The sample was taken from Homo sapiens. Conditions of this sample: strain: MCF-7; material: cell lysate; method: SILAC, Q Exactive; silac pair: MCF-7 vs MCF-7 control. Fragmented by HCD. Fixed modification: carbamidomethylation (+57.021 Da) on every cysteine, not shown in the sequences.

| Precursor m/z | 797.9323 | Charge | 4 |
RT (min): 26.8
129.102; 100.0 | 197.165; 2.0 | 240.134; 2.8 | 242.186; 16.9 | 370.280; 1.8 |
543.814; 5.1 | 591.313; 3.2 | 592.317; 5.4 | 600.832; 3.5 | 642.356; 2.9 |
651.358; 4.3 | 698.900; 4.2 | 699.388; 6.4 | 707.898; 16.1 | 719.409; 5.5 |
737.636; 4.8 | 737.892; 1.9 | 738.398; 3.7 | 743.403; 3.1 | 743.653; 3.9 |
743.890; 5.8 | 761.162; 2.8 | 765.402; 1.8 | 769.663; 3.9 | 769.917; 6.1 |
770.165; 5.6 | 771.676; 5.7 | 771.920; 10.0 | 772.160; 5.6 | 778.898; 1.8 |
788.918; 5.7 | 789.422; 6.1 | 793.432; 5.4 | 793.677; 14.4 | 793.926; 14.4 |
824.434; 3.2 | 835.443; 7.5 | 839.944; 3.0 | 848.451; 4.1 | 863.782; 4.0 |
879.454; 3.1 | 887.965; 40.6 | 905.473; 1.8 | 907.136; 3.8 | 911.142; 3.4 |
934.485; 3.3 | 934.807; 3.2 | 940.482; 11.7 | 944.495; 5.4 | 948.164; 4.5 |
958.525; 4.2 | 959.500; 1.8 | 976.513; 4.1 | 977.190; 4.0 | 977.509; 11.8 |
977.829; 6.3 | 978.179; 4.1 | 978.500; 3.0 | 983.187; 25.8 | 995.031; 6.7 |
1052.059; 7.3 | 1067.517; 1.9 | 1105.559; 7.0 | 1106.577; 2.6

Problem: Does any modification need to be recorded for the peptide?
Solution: No.

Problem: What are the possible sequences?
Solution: LKKTETQEKNTLPTKETIEQEKRSEIS (prob. 0.99)

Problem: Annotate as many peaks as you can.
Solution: {"y5": 591.313, "y6": 719.409, "y7": 848.451, "y8": 976.513, "y9": 1105.559, "y13^2+": 788.918, "y15^2+": 887.965, "y15^3+": 592.317, "y16^2+": 944.495, "y17^2+": 995.031, "y18^2+": 1052.059, "y22^3+": 863.782, "y24^3+": 940.482, "y25^3+": 983.187, "y25^4+": 737.636, "y26^4+": 769.663, "b2": 242.186, "b3": 370.280, "b8": 958.525, "b9^2+": 543.814, "b10^2+": 600.832, "b11^2+": 651.358, "b12^2+": 707.898, "b19^3+": 738.398, "y15-17^2+": 879.454, "b11-18^2+": 642.356, "b12-18^2+": 698.900, "b12-17^2+": 699.388, "b17-17^2+": 977.509, "prec-18^4+": 793.432, "prec-17^4+": 793.677, "y25^4+ 13C": 737.892, "y26^4+ 13C": 769.917, "y26^4+ 13C2": 770.165, "y13^2+ 13C": 789.422, "prec-17^4+ 13C": 793.926}